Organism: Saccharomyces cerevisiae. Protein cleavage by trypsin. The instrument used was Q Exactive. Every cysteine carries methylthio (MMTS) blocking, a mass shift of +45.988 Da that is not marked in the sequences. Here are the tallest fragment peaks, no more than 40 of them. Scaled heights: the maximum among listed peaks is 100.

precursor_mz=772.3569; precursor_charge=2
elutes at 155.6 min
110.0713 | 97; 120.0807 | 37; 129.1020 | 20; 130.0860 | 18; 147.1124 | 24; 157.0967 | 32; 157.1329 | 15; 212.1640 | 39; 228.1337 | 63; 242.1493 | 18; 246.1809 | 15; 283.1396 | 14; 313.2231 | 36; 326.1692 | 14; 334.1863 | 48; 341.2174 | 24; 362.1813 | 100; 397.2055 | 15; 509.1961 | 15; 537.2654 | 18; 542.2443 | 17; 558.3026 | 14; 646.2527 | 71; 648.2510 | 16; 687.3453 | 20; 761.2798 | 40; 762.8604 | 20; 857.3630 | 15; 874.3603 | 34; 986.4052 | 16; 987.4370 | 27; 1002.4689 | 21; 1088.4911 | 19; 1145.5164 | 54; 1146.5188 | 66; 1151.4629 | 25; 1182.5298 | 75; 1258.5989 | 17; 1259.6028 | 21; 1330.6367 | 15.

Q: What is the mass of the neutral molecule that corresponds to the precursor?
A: Result 1542.699 Da; calc: (m/z − 1.00728) × 2.

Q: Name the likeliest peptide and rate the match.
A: (pyro)-QLHPVEWECFVK
Confidence: firm

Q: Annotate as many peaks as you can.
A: 110.0713 = immonium H; 120.0807 = immonium F; 129.1020 = y(1)-H2O; 130.0860 = y(1)-NH3; 147.1124 = y(1); 246.1809 = y(2); 326.1692 = PVE internal; 334.1863 = a(3); 362.1813 = b(3); 542.2443 = y(4); 558.3026 = b(5); 687.3453 = b(6); 857.3630 = y(6); 986.4052 = y(7); 1002.4689 = b(8); 1151.4629 = b(9); 1182.5298 = y(9)

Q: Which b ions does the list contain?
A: b3, b5, b6, b8 and b9.

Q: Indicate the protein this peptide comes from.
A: 1,3-beta-glucan synthase component FKS1 (FKS1, P38631), residues 878 to 889.